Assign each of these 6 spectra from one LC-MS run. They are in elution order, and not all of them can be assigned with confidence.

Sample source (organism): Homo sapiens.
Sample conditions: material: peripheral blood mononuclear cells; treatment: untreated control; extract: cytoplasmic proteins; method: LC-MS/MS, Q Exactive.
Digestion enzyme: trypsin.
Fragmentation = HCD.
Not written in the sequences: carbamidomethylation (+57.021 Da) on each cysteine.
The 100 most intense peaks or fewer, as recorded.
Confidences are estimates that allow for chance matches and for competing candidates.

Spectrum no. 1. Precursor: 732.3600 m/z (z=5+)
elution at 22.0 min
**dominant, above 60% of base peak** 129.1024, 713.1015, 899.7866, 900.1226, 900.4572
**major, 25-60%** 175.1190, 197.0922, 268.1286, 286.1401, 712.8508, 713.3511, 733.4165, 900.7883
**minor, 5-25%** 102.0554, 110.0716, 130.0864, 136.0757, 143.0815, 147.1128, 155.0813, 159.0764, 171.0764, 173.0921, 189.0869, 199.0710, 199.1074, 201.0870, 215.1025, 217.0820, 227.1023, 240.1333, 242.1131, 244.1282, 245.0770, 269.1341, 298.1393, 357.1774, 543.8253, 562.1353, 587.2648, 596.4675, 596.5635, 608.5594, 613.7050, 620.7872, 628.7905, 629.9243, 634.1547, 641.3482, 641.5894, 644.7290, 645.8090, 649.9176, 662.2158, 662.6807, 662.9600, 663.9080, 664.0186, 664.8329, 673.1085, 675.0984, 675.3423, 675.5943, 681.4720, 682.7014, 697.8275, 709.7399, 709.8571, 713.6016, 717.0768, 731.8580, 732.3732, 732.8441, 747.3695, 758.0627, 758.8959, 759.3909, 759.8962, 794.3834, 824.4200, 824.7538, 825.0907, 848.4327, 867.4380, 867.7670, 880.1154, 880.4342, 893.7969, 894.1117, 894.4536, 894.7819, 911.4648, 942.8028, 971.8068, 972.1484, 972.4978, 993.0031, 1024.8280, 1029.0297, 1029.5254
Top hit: (+42.01)-ATAAETSASEPEAESKAGPKADGEEDEVKAARTRR 0.90
Share of listed intensity explained: 39% | From protein: Spliceosome associated factor 3, U4/U6 recycling protein (SART3, Q15020) | Position in protein: 2-36 | Species: Homo sapiens | Residues the ladder does not order: A1-T2, E5-T6, S7-A8, A13-A17, G18-D22, G23-D26, E27-R34
Identified fragments: 175.12 -> y1 | 543.83 -> y9^2 | 758.90 -> y13^2 | 993.00 -> y18^2 | 824.42 -> y23^3 | 867.44 -> y24^3 | 899.79 -> y25^3 | 942.80 -> y26^3 | 971.81 -> y27^3 | 215.10 -> b2 | 286.14 -> b3 | 357.18 -> b4 | 587.26 -> b6 | 197.09 -> b2-H2O | 268.13 -> b3-H2O | 244.13 -> internal TAA | 298.14 -> internal PEA | 102.06 -> Imm-E | 269.13 -> b3-H2O+i | 759.39 -> y13^2+i | 759.90 -> y13^2+2i | 824.75 -> y23^3+i | 825.09 -> y23^3+2i | 867.77 -> y24^3+i | 900.12 -> y25^3+i | 900.46 -> y25^3+2i | 900.79 -> y25^3+3i | 972.15 -> y27^3+i

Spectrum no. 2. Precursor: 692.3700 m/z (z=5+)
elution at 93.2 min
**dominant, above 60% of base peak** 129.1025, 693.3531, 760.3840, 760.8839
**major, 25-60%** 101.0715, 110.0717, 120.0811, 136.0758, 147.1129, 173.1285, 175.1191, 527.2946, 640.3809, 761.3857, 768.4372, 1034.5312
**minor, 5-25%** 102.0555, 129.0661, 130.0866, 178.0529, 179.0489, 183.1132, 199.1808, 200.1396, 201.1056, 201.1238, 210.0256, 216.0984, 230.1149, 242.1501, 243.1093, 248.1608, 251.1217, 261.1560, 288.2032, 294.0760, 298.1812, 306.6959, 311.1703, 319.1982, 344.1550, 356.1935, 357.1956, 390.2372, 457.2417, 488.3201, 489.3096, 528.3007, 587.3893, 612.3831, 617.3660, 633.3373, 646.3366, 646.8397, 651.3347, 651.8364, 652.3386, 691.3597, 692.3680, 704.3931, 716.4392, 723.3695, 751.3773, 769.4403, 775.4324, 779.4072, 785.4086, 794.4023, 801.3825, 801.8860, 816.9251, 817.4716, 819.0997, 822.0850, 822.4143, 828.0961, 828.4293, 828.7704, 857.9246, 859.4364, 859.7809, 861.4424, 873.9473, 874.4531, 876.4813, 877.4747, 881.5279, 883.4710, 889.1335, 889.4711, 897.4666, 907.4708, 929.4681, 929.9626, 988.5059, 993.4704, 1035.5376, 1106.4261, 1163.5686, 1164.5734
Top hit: LREQLQLLEEQHRAALAHSEEVTASQVAATK via the M+1 peak 0.90
Share of listed intensity explained: 36% | From protein: Plectin (PLEC, Q15149) | Position in protein: 2731-2761 | Species: Homo sapiens | Residues the ladder does not order: L1-Q4, L8-E21
Identified fragments: 147.11 -> y1 | 248.16 -> y2 | 319.20 -> y3 | 390.24 -> y4 | 489.31 -> y5 | 617.37 -> y6 | 704.39 -> y7 | 775.43 -> y8 | 876.48 -> y9 | 859.44 -> y24^3 | 527.29 -> b4 | 640.38 -> b5 | 768.44 -> b6 | 881.53 -> b7 | 828.10 -> b21^3 | 129.10 -> y1-H2O | 130.09 -> y1-NH3 | 651.84 -> y13-H2O^2 | 883.47 -> y18-H2O^2 | 612.38 -> a5 | 242.15 -> internal VAA | 101.07 -> Imm-Q | 102.06 -> Imm-E | 110.07 -> Imm-H | 528.30 -> b4+i | 652.34 -> y13-H2O^2+i | 769.44 -> b6+i | 828.43 -> b21^3+i | 828.77 -> b21^3+2i

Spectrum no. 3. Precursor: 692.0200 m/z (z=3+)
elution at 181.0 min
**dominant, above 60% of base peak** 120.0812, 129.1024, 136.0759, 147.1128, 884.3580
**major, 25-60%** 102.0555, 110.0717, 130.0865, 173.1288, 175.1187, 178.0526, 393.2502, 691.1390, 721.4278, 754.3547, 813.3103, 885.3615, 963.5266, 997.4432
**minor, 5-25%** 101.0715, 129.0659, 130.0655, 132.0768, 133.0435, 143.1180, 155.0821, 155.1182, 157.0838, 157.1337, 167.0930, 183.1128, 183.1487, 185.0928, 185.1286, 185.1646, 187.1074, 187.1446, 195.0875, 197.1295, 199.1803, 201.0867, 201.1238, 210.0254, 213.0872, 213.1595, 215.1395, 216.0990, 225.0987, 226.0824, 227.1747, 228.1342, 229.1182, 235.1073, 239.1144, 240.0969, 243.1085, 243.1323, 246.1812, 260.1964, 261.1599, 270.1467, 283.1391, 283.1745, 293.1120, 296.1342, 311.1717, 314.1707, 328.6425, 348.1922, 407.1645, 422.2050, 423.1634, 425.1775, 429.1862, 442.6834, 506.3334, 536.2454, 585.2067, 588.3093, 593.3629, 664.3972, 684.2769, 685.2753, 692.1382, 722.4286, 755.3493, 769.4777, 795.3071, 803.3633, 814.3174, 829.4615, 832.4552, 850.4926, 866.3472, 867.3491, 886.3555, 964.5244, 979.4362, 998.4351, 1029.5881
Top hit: GHTECVEALINQGASIFVK via the M+1 peak 0.90
Share of listed intensity explained: 67% | From protein: Serine/threonine-protein phosphatase 6 regulatory ankyrin repeat subunit B (ANKRD44, Q8N8A2) | Position in protein: 611-629 | Species: Homo sapiens | Residues the ladder does not order: G1-H2, N11-Q12
Identified fragments: 147.11 -> y1 | 246.18 -> y2 | 393.25 -> y3 | 197.13 -> y3^2 | 506.33 -> y4 | 593.36 -> y5 | 664.40 -> y6 | 721.43 -> y7 | 963.53 -> y9 | 195.09 -> b2 | 296.13 -> b3 | 425.18 -> b4 | 585.21 -> b5 | 293.11 -> b5^2 | 684.28 -> b6 | 813.31 -> b7 | 407.16 -> b7^2 | 884.36 -> b8 | 442.68 -> b8^2 | 997.44 -> b9 | 129.10 -> y1-H2O | 130.09 -> y1-NH3 | 832.46 -> y8-NH3 | 795.31 -> b7-H2O | 866.35 -> b8-H2O | 979.44 -> b9-H2O | 167.09 -> a2 | 129.07 -> internal GA | 157.13 -> internal AL-CO | 173.13 -> internal SI-CO | 183.11 -> internal SI-H2O | 185.13 -> internal AL | 199.18 -> internal LI-CO | 201.09 -> internal EA | 201.12 -> internal SI | 216.10 -> internal GAS | 227.17 -> internal LI | 228.13 -> internal IN | 229.12 -> internal VE | 239.11 -> internal HT | 243.11 -> internal NQ | 261.16 -> internal IF | 314.17 -> internal EAL | 348.19 -> internal SIF | 101.07 -> Imm-Q | 102.06 -> Imm-E | 110.07 -> Imm-H | 120.08 -> Imm-F | 133.04 -> Imm-C(cam) | 685.28 -> b6+i | 722.43 -> y7+i | 814.32 -> b7+i | 867.35 -> b8-H2O+i | 885.36 -> b8+i | 964.52 -> y9+i

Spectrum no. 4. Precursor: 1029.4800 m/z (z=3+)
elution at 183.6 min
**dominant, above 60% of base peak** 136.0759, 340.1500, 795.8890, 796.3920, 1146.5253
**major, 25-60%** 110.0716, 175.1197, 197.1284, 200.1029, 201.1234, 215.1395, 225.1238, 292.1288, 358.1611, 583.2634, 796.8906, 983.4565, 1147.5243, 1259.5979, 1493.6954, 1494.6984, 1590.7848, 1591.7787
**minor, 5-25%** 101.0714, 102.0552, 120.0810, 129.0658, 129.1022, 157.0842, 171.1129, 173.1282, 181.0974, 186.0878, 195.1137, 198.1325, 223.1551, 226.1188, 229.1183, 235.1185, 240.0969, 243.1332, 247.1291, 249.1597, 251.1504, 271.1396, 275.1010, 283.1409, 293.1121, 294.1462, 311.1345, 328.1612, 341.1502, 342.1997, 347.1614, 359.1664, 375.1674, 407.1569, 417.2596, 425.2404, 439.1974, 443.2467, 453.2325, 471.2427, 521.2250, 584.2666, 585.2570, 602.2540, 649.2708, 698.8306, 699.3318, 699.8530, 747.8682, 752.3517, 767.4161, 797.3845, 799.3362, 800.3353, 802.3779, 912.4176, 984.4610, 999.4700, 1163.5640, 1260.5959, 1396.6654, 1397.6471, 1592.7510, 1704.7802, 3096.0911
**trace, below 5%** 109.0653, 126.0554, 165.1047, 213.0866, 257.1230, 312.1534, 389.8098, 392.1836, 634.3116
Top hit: EIDLYQGAAQYEN(+0.98)PPHIYALTDNMYR 0.65; EIDLYQGAAQ(+0.98)YENPPHIYALTDNMYR 0.10; EIDLYQ(+0.98)GAAQYENPPHIYALTDNMYR 0.10; EIDLYQGAAQYENPPHIYALTDNMYR via the M+1 peak 0.10
From protein: Unconventional myosin-If (MYO1F, O00160) | Position in protein: 70-95 | Species: Homo sapiens
Identified fragments (first sequence): 175.12 -> y1 | 235.12 -> y3^2 | 583.26 -> y4 | 799.34 -> y6 | 912.42 -> y7 | 983.46 -> y8 | 1146.53 -> y9 | 1259.60 -> y10 | 1396.67 -> y11 | 698.83 -> y11^2 | 1493.70 -> y12 | 1590.78 -> y13 | 795.89 -> y13^2 | 999.47 -> y16^2 | 243.13 -> b2 | 358.16 -> b3 | 471.24 -> b4 | 634.31 -> b5 | 225.12 -> b2-H2O | 340.15 -> b3-H2O | 453.23 -> b4-H2O | 102.06 -> a1 | 215.14 -> a2 | 443.25 -> a4 | 129.07 -> internal GA | 186.09 -> internal QG | 195.11 -> internal PP | 200.10 -> internal AQ | 201.12 -> internal ID-CO | 213.09 -> internal N(+0.98)P | 223.16 -> internal HI-CO | 229.12 -> internal ID | 251.15 -> internal HI | 257.12 -> internal QGA | 271.14 -> internal AAQ | 275.10 -> internal YE-H2O | 292.13 -> internal YQ | 293.11 -> internal YE | 328.16 -> internal QGAA | 342.20 -> internal IDL | 392.18 -> internal DLY | 101.07 -> Imm-Q | 110.07 -> Imm-H | 136.08 -> Imm-Y | 341.15 -> b3-H2O+i | 359.17 -> b3+i | 584.27 -> y4+i | 699.33 -> y11^2+i | 796.39 -> y13^2+i | 796.89 -> y13^2+2i | 800.34 -> y6+i | 984.46 -> y8+i | 1147.52 -> y9+i | 1260.60 -> y10+i | 1494.70 -> y12+i | 1591.78 -> y13+i

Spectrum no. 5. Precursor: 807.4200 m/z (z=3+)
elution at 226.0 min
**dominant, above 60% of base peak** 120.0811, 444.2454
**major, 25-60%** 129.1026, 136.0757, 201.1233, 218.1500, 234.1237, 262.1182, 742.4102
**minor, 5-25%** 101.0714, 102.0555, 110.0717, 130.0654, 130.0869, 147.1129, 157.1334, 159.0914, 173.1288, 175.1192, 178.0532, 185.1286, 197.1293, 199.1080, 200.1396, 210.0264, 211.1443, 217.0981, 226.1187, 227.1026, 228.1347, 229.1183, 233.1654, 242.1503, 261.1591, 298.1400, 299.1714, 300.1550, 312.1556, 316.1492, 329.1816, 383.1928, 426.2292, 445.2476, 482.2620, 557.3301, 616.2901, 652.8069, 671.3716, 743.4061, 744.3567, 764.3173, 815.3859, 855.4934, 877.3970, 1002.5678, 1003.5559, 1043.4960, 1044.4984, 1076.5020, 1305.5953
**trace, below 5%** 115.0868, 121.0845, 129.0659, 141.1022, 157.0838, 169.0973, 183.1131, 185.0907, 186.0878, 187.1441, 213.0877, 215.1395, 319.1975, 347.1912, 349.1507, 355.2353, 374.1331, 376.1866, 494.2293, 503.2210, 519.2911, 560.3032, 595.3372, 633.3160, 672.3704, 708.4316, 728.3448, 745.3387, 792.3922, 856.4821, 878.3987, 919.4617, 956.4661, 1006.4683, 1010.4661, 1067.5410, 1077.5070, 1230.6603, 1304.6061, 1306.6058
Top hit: NFSGKDDIQALDIFLANLPEAK via the M+1 peak 0.90
Share of listed intensity explained: 69% | From protein: E3 ubiquitin-protein ligase RNF213 (RNF213, Q63HN8) | Position in protein: 2986-3007 | Species: Homo sapiens | Residues the ladder does not order: N1-F2, G4-D7, Q9-A10
Identified fragments: 147.11 -> y1 | 218.15 -> y2 | 347.19 -> y3 | 444.25 -> y4 | 557.33 -> y5 | 671.37 -> y6 | 742.41 -> y7 | 855.49 -> y8 | 1002.57 -> y9 | 1230.66 -> y11 | 262.12 -> b2 | 349.15 -> b3 | 764.32 -> b7 | 877.40 -> b8 | 1076.50 -> b10 | 1304.61 -> b12 | 652.81 -> b12^2 | 129.10 -> y1-H2O | 130.09 -> y1-NH3 | 200.14 -> y2-H2O | 201.12 -> y2-NH3 | 329.18 -> y3-H2O | 426.23 -> y4-H2O | 316.15 -> b6-H2O^2 | 494.23 -> b9-H2O^2 | 234.12 -> a2 | 157.13 -> internal AL-CO | 185.13 -> internal AL | 186.09 -> internal AN | 199.11 -> internal PE-CO | 211.14 -> internal LP | 227.10 -> internal PE | 228.13 -> internal NL | 229.12 -> internal DI | 233.17 -> internal IF-CO | 242.15 -> internal IQ | 261.16 -> internal IF | 298.14 -> internal PEA | 299.17 -> internal LAN | 300.16 -> internal ALD | 376.19 -> internal DIF | 101.07 -> Imm-Q | 102.06 -> Imm-E | 120.08 -> Imm-F | 121.08 -> Imm-F+i | 445.25 -> y4+i | 672.37 -> y6+i | 878.40 -> b8+i | 1077.51 -> b10+i

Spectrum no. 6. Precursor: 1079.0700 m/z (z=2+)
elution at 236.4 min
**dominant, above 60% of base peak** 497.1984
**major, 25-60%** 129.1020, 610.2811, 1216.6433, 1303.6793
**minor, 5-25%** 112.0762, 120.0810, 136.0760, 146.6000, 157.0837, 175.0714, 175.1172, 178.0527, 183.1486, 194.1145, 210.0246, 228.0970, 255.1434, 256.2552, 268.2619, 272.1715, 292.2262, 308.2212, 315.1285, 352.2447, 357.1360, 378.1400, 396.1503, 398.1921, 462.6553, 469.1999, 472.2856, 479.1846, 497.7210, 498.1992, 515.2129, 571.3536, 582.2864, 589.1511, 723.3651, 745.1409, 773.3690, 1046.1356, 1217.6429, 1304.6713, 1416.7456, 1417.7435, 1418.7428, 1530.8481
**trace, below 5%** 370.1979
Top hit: (-17.03)-QASSGTIILSPAMQAFVSLPR 0.90
Share of listed intensity explained: 65% | From protein: Nck-associated protein 1-like (NCKAP1L, P55160) | Position in protein: 800-820 | Species: Homo sapiens | Residues the ladder does not order: Q1-S4, G5-T6, P11-F16, S18-L19
Identified fragments: 175.12 -> y1 | 272.17 -> y2 | 472.29 -> y4 | 571.35 -> y5 | 1216.64 -> y11 | 1303.68 -> y12 | 1416.75 -> y13 | 357.14 -> b4 | 515.21 -> b6 | 255.14 -> y2-NH3 | 396.15 -> b5-H2O | 497.20 -> b6-H2O | 610.28 -> b7-H2O | 723.37 -> b8-H2O | 175.07 -> internal SS | 120.08 -> Imm-F | 498.20 -> b6-H2O+i | 1217.64 -> y11+i | 1304.67 -> y12+i | 1417.74 -> y13+i | 1418.74 -> y13+2i